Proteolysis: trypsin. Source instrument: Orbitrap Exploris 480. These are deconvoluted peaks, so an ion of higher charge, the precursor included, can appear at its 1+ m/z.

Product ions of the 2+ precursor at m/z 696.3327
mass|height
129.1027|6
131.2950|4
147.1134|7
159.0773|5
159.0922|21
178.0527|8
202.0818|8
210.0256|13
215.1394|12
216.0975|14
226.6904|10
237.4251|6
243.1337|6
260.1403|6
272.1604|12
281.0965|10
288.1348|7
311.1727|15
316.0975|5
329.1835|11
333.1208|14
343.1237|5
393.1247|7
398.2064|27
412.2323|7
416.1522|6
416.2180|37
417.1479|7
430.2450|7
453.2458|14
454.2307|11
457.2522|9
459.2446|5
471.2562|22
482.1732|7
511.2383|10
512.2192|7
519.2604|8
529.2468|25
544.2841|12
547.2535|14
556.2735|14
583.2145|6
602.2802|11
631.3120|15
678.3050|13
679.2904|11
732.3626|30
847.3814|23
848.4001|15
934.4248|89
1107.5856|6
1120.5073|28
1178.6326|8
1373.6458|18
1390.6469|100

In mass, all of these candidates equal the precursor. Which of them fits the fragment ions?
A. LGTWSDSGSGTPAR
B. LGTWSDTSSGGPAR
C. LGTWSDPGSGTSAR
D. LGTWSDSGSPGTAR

B - LGTWSDTSSGGPAR. Matched b and y ions stand at 5 for A, 8 for B, 5 for C and 5 for D.

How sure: 99%
Interpreted peaks: 159.0922 [immonium W], 202.0818 [int. SGG], 272.1604 [b3], 457.2522 [y5], 544.2841 [y6], 602.2802 [y12-18^2], 631.3120 [y7], 732.3626 [y8], 847.3814 [y9], 934.4248 [y10], 1120.5073 [y11]